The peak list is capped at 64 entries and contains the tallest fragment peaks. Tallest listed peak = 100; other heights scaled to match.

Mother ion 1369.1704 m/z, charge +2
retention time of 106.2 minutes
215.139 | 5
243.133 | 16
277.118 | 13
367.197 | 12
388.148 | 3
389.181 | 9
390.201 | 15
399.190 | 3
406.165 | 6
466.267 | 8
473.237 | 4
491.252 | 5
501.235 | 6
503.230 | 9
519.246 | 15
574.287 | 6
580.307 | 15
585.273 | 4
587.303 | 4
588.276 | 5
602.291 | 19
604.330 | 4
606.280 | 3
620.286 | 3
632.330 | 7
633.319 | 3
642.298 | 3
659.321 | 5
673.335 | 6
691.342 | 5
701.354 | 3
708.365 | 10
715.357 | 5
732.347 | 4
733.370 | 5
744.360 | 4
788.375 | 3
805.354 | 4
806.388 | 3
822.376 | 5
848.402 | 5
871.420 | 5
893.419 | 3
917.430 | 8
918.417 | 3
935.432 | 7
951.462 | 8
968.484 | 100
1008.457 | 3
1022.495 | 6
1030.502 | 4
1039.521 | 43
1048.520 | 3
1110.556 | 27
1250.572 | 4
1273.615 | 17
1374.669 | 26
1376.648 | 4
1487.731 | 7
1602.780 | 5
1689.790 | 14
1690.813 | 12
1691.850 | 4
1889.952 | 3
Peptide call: LEFELTDSLSDITYAAPYQNVGYK (prob. 0.99)
Modified residues: none
Chemical formula: C125H185N27O42
Backbone bonds with an ion: 20 of 23
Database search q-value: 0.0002
Order not fixed by the main ion series: L1-E2, G22-K24
Peaks accounted for:
215.139 | 5 <a2>
243.133 | 16 <b2>
277.118 | 13 <int. EF>
367.197 | 12 <y3>
388.148 | 3 <?>
389.181 | 9 <int. PYQ>
390.201 | 15 <b3>
399.190 | 3 <?>
406.165 | 6 <?>
466.267 | 8 <y4>
473.237 | 4 <?>
491.252 | 5 <a4>
501.235 | 6 <b4-H2O>
503.230 | 9 <?>
519.246 | 15 <b4>
574.287 | 6 <?>
580.307 | 15 <y5>
585.273 | 4 <?>
587.303 | 4 <?>
588.276 | 5 <?>
602.291 | 19 <int. PYQNV>
604.330 | 4 <a5>
606.280 | 3 <?>
620.286 | 3 <?>
632.330 | 7 <b5>
633.319 | 3 <?>
642.298 | 3 <?>
659.321 | 5 <?>
673.335 | 6 <?>
691.342 | 5 <y6-NH3>
701.354 | 3 <?>
708.365 | 10 <y6>
715.357 | 5 <b6-H2O>
732.347 | 4 <?>
733.370 | 5 <b6>
744.360 | 4 <?>
788.375 | 3 <?>
805.354 | 4 <?>
806.388 | 3 <?>
822.376 | 5 <?>
848.402 | 5 <b7>
871.420 | 5 <y7>
893.419 | 3 <?>
917.430 | 8 <b8-H2O>
918.417 | 3 <?>
935.432 | 7 <b8>
951.462 | 8 <y8-NH3>
968.484 | 100 <y8>
1008.457 | 3 <?>
1022.495 | 6 <y9-NH3>
1030.502 | 4 <b9-H2O>
1039.521 | 43 <y9>
1048.520 | 3 <b9>
1110.556 | 27 <y10>
1250.572 | 4 <b11>
1273.615 | 17 <y11>
1374.669 | 26 <y12>
1376.648 | 4 <?>
1487.731 | 7 <y13>
1602.780 | 5 <y14>
1689.790 | 14 <y15>
1690.813 | 12 <?>
1691.850 | 4 <?>
1889.952 | 3 <?>

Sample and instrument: The protease used was trypsin. Fragmented using HCD.